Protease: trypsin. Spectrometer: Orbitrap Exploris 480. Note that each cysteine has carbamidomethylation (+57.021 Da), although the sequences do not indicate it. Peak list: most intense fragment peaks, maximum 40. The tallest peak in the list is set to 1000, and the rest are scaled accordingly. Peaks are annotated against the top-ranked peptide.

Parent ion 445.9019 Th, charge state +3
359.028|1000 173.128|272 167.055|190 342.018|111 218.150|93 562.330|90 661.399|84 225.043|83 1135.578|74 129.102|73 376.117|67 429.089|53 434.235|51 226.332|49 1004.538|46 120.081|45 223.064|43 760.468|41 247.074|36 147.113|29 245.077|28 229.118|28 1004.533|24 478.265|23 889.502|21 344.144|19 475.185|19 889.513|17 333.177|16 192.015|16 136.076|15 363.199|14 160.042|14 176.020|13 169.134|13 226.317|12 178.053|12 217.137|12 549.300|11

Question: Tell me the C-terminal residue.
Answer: Arginine, written R.

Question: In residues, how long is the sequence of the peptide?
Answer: The peptide has 12 residues.

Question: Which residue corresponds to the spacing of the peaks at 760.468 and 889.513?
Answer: Between the peaks lies a gap of 129.045, matching glutamate (E), for which the residue mass is 129.043.

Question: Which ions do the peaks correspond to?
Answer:
y3+ +TSR	363.20
y4+ +A	434.24
y5+ +K	562.33
y6+ +V	661.40
y7+ +V	760.47
y8+ +E	889.51
y9+ +D	1004.54
y10+ +M	1135.58
a2+	173.13
int(DEV)	344.14
int(MDE)	376.12
int(MDEV)	475.19

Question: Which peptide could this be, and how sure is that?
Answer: SLMDEVVKATSR
Conf.: 0.99

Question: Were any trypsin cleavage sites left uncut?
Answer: No cut occurred after K8, so the count is 1.

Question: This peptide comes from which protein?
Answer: Phosphoglycerate kinase 1 (Pgk1, P16617), residues 354 to 365.

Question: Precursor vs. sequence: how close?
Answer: The calculated m/z comes out at 445.9027, for an error of -1.9 ppm.

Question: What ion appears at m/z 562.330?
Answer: m/z 562.330: y5+, the last 5 residues (KATSR), charge 1+.